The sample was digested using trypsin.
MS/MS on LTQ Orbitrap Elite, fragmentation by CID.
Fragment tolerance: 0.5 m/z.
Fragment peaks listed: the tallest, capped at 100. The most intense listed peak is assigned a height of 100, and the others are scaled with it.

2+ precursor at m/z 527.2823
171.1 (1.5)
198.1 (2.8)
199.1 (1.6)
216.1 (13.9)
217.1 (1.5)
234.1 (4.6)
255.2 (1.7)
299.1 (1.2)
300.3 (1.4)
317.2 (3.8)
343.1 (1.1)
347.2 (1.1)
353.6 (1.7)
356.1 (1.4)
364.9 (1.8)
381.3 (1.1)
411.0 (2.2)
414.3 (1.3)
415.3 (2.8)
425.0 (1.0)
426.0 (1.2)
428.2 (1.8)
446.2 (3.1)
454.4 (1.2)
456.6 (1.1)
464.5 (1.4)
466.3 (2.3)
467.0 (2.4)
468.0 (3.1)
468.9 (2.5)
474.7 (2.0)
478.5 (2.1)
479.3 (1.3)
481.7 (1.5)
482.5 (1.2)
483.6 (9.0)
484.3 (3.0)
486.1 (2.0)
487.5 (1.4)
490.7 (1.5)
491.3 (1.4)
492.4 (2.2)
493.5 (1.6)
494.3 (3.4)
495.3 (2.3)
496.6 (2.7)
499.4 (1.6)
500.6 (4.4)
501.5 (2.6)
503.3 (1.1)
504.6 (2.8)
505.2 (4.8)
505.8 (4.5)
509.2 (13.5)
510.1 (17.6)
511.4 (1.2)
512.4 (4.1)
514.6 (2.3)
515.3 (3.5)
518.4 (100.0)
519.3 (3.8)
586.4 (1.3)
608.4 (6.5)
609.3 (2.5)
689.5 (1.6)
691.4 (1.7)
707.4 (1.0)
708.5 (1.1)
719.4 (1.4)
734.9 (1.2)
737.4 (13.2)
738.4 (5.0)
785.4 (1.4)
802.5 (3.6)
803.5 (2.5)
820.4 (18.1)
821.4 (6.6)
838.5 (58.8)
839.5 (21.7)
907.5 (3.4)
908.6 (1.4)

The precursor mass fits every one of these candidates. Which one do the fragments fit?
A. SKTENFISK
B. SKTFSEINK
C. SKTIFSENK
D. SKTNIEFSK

SKTENFISK, labeled A. Count of matched b and y ions: 15 for A, 9 for B, 7 for C and 13 for D.

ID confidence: very strong, 99%
Ions assigned: parent-H2O(2+) = 518.4; y_7 = 838.5; y_7 isotope = 839.5; b_7 = 820.4; b_2 = 216.1; y_6 = 737.4; y_8(2+) = 483.6; y_5 = 608.4; y_6 isotope = 738.4; y_2 = 234.1; b_3 = 317.2; b_7-H2O = 802.5; y_4 = 494.3; b_8 = 907.5; b_4 = 446.2; b_2-H2O = 198.1; y_5 isotope = 609.3; b_8 isotope = 908.6